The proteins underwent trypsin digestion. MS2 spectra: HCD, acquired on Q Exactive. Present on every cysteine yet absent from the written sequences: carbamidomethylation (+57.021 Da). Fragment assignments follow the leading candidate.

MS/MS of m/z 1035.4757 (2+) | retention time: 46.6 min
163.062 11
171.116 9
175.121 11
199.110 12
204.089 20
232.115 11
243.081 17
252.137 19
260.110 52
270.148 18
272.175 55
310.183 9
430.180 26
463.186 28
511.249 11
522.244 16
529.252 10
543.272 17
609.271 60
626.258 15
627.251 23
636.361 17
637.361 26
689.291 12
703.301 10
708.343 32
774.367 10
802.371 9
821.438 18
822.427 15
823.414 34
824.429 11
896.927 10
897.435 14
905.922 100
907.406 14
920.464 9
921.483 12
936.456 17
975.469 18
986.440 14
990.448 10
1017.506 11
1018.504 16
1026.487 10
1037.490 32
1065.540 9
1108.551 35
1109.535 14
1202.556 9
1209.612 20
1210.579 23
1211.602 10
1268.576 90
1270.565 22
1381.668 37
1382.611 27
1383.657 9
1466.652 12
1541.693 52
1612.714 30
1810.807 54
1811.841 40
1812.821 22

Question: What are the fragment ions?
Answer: 522.244 = y4 | 609.271 = y5 +S | 708.343 = y6 +V | 821.438 = y7 +I | 936.456 = y8 +D | 1037.490 = y9 +T | 1108.551 = y10 +A | 1268.576 = y11 +C | 1381.668 = y12 +I | 1541.693 = y13 +C | 1612.714 = y14 +A | 1810.807 = y16 +PT | 905.922 = y16 2+ | 260.110 = b2 +VC | 529.252 = b5 +PTA | 689.291 = b6 +C | 802.371 = b7 +I | 896.927 = y16-H2O 2+ | 511.249 = b5-H2O | 232.115 = a2 | 1026.487 = parent-H2O 2+ | 171.116 = PT-CO internal | 199.110 = PT internal | 252.137 = PTA-H2O internal | 270.148 = PTA internal | 430.180 = CPTA internal | 703.301 = PTACIC internal | 897.435 = y16-H2O 2+ M+1

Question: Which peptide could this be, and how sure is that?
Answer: VCPTACICATDIVSCTNK (99%)

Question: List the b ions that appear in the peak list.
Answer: b2, b5, b6 and b7.

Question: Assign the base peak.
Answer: m/z 905.922 is y16 2+: the last 16 residues (PTACICATDIVSCTNK), charge 2+.

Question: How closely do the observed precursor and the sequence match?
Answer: The error is +15.4 ppm relative to the theoretical m/z of 1035.4598.